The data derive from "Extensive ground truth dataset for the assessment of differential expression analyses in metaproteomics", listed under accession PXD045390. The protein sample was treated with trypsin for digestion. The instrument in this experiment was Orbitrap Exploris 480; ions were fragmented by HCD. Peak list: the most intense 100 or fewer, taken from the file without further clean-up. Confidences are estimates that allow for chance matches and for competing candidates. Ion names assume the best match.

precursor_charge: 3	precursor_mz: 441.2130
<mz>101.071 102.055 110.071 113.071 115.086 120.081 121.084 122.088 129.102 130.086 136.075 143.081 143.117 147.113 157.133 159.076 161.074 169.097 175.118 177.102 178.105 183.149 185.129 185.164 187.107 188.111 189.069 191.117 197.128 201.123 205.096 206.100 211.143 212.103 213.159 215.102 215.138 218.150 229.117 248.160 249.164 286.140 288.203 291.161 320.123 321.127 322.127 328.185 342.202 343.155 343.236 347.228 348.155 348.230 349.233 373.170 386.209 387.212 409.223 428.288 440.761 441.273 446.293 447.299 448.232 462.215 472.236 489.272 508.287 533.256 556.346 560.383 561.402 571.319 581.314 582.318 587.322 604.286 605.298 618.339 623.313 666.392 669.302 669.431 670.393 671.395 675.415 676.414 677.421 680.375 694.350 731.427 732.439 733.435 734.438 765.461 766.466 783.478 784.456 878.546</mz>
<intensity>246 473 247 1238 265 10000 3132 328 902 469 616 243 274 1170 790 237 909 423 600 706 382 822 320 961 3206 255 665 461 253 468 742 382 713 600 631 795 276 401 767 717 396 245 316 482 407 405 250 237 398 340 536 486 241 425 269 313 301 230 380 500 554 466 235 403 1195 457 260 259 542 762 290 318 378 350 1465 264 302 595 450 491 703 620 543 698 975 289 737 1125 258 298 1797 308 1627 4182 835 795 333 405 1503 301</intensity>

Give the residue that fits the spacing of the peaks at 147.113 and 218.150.
Here the gap is 71.037, a match for alanine (A) with its residue mass of 71.037.

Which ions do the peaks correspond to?
147.11,y1 +K
218.15,y2 +A
462.22,y4 +ED
533.26,y5 +A
604.29,y6 +A
348.16,b3 +AFE
129.10,y1-H2O
130.09,y1-NH3
201.12,y2-NH3
191.12,a2
102.06,imm E
120.08,imm F

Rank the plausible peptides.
{"AFELEGAAAEDAK": 0.99}
Looks chimeric with: FGDLVVTK/2 at m/z 439.75, with b2 205.10, y2 248.16, b3 320.12, y3 347.23, y4 446.29, y7 731.43